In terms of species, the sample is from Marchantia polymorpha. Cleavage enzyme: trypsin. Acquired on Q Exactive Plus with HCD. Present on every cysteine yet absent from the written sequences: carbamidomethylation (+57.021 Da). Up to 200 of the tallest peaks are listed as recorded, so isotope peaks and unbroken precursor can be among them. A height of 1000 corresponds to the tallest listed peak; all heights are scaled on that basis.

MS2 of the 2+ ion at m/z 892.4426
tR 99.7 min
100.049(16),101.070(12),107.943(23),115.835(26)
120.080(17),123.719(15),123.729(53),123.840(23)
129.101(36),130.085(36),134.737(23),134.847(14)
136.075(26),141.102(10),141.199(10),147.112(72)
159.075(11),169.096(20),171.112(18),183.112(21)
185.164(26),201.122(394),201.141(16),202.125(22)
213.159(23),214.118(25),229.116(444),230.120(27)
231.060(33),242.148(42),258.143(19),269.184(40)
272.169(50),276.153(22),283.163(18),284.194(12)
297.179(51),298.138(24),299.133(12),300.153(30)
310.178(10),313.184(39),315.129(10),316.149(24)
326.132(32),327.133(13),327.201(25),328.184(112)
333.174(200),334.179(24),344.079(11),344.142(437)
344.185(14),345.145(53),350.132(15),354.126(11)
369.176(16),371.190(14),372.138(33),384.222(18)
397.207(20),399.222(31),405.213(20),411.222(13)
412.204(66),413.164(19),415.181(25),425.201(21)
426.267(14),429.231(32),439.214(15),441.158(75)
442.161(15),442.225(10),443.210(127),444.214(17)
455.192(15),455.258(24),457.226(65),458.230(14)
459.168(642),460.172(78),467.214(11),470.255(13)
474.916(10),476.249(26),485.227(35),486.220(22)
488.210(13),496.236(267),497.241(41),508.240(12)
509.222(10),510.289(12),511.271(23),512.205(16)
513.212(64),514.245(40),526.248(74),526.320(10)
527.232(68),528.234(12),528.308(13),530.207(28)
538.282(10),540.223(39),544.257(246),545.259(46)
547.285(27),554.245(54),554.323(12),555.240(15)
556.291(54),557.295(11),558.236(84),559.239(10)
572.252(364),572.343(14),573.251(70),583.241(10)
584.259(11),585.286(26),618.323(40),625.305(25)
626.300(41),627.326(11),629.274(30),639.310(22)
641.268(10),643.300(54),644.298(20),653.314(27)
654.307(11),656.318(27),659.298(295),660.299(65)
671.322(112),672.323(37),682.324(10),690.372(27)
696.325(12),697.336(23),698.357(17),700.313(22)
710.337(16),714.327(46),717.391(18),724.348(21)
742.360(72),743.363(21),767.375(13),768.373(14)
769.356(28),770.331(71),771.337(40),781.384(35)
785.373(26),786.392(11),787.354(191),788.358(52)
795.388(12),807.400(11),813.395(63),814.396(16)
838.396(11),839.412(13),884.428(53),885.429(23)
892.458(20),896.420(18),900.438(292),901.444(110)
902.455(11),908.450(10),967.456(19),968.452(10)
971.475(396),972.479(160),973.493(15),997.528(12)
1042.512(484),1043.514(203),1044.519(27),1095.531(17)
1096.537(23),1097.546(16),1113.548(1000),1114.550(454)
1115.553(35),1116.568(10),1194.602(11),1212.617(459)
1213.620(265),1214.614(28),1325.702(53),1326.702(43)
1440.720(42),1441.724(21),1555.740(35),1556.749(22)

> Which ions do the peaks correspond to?
ion	m/z
y1	147.112
y2	276.153
y3	333.174
y4	496.236
y5	659.298
y6	787.354
y7	900.438
y8	971.475
y9	1042.512
y10	1113.548
y11	1212.617
y12	1325.702
y13	1440.720
y14	1555.740
b2	229.116
b3	344.142
b4	459.168
b5	572.252
b6	671.322
b7	742.360
b8	813.395
b9	884.428
y1-H2O	129.101
y1-NH3	130.085
y2-H2O	258.143
y6-NH3	770.331
y10-H2O	1095.531
y11-H2O	1194.602
b3-H2O	326.132
b4-H2O	441.158
b5-H2O	554.245
b6-H2O	653.314
b7-H2O	724.348
b8-H2O	795.388
a2	201.122
a3	316.149
a5	544.257
internal VA	171.112
internal LV-CO	185.164
internal LV	213.159
internal AAA	214.118
internal DD	231.060
internal LQ	242.148
internal LVA	284.194
internal ALQ	313.184
internal YY	327.133
internal AAAL	327.201
internal DLV	328.184
internal YGE	350.132
internal AALQ	384.222
internal DLVA	399.222
internal LQY	405.213
internal DDLV	443.210
internal QYY	455.192
internal LDDL	457.226
internal ALQY	476.249
imm Q	101.070
imm Y	136.075
a2 13C	202.125
b2 13C	230.120
y3 13C	334.179
b3 13C	345.145
b4-H2O 13C	442.161
internal DDLV 13C	444.214
internal LDDL 13C	458.230
b4 13C	460.172
y4 13C	497.241
a5 13C	545.259
b5 13C	573.251
y5 13C	660.299
b6 13C	672.323
b7 13C	743.363
y6-NH3 13C	771.337
y6 13C	788.358
b8 13C	814.396
b9 13C	885.429
y7 13C	901.444
y7 13C2	902.455
y8 13C	972.479
y9 13C	1043.514
y9 13C2	1044.519
y10-H2O 13C	1096.537
y10-H2O 13C2	1097.546
y10 13C	1114.550
y10 13C2	1115.553
y11 13C	1213.620
y11 13C2	1214.614
y12 13C	1326.702
y13 13C	1441.724
y14 13C	1556.749

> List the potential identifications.
DLDDLVAAALQYYGEK
Est. probability: 99%
Close rivals: none

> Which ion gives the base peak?
The peak at m/z 1113.548 is assigned to y10, which represents the last 10 residues (AAALQYYGEK), charge 1+.

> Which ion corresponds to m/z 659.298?
m/z 659.298 corresponds to y5, i.e. the last 5 residues (YYGEK), charge 1+.